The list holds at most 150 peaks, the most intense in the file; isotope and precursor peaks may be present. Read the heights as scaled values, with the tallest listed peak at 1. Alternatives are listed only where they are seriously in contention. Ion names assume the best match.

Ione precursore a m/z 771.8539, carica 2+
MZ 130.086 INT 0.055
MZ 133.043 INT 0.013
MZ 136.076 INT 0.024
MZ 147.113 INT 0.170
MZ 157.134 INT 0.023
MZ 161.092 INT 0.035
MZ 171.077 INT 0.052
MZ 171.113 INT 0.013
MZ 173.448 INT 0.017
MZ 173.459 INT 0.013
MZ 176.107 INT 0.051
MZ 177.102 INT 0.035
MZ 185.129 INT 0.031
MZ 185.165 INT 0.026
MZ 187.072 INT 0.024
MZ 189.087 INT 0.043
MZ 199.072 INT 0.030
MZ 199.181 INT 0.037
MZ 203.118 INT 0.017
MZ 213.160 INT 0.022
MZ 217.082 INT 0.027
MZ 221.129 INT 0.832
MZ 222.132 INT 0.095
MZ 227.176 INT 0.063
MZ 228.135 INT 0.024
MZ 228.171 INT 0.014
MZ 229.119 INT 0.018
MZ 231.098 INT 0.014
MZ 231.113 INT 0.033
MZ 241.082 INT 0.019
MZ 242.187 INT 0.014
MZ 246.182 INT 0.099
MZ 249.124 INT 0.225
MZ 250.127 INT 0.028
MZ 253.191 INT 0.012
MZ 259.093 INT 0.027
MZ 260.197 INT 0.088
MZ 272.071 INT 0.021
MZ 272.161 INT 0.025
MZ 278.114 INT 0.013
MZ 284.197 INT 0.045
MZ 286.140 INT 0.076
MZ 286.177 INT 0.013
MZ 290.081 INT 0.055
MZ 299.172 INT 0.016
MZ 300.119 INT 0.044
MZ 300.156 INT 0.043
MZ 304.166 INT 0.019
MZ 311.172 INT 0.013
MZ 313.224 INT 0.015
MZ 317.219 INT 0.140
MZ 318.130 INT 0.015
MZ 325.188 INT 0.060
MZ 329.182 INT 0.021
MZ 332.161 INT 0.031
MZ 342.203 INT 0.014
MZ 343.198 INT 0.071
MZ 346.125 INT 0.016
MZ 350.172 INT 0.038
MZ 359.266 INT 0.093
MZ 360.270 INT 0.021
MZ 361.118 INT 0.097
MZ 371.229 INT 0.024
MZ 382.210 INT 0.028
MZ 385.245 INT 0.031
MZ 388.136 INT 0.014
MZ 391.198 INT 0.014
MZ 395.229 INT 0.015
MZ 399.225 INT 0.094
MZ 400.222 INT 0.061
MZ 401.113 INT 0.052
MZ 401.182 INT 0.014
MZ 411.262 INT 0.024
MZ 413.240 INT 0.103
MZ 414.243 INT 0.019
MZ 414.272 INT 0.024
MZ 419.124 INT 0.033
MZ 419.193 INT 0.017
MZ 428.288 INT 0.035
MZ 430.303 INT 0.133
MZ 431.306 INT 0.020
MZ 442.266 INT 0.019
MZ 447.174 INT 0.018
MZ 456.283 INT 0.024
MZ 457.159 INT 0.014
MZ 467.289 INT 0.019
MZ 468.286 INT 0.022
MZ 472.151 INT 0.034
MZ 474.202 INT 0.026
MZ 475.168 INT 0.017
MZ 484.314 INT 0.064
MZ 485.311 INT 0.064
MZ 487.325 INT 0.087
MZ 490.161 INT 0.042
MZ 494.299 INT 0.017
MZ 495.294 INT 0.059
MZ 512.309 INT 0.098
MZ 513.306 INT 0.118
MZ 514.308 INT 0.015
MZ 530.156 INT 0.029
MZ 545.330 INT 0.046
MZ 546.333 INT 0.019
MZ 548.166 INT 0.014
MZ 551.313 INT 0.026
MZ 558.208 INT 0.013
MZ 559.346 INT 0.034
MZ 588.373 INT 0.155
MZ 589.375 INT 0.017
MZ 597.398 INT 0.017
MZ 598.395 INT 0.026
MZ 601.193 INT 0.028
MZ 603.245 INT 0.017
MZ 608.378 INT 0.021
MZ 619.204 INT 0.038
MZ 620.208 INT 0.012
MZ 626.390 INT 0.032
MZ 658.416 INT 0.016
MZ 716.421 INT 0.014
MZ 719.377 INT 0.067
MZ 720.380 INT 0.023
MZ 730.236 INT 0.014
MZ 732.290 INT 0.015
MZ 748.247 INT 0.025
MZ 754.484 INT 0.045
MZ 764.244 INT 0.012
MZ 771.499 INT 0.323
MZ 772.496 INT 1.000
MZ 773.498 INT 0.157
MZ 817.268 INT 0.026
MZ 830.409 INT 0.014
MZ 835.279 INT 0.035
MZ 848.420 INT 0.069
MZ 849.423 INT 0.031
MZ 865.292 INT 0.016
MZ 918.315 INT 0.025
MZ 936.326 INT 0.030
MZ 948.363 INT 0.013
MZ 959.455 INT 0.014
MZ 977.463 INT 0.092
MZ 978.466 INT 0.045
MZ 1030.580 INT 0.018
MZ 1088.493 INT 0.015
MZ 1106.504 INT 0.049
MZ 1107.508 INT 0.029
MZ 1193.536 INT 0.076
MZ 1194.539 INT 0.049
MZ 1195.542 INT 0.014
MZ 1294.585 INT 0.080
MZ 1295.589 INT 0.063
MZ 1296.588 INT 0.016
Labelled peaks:
- 147.113: y1 +K
- 246.182: y2 +V
- 359.266: y3 +I
- 430.303: y4 +A
- 559.346: y5 +E
- 719.377: y6 +C[Carbamidomethyl]
- 848.420: y7 +E
- 977.463: y8 +E
- 1106.504: y9 +E
- 1193.536: y10 +S
- 1294.585: y11 +T
- 249.124: b2 +TF
- 350.172: b3 +T
- 130.086: y1-NH3
- 228.171: y2-H2O
- 830.409: y7-H2O
- 959.455: y8-H2O
- 1088.493: y9-H2O
- 231.113: b2-H2O
- 332.161: b3-H2O
- 419.193: b4-H2O
- 221.129: a2
- 284.197: int AIV
- 300.119: int TSE-H2O
- 318.130: int TSE
- 346.125: int SEE
- 361.118: int C[Carbamidomethyl]EA
- 388.136: int EEE
- 401.113: int EEC[Carbamidomethyl]-H2O
- 413.240: int EAIV
- 419.124: int EEC[Carbamidomethyl]
- 447.174: int TSEE
- 474.202: int C[Carbamidomethyl]EAI
- 475.168: int SEEE
- 490.161: int EC[Carbamidomethyl]EA
- 548.166: int EEEC[Carbamidomethyl]
- 133.043: imm. C(cam)
- 222.132: a2 iso1
- 250.127: b2 iso1
- 360.270: y3 iso1
- 414.243: int EAIV iso1
- 431.306: y4 iso1
- 720.380: y6 iso1
- 849.423: y7 iso1
- 978.466: y8 iso1
- 1107.508: y9 iso1
- 1194.539: y10 iso1
- 1195.542: y10 iso2
- 1295.589: y11 iso1
- 1296.588: y11 iso2
Top hit: TFTSEEEC[Carbamidomethyl]EAIVK
Estimated confidence: near certain, 99%
Chemical formula: C65H103N15O26S
Theoretical neutral mass: 1541.6919 Da
Error: +0.8 ppm
Explained intensity: 41%
Bonds covered: 11 of 12
Protein: Transcriptional regulator, Fis family (HMPREF0397_0406, D5RB21)
Position in protein: 120-132
Neutral mass: 1541.693 Da

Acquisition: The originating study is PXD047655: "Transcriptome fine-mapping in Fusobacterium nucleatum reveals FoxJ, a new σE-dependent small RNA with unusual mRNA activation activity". Sampled organism(s): Fusobacterium nucleatum subsp. nucleatum ATCC 23726. Sample conditions: strain: ATCC 23726; material: cells; genome: NZ_CP028109.1. Cleaved with trypsin. MS2 spectra: HCD, acquired on Orbitrap Fusion.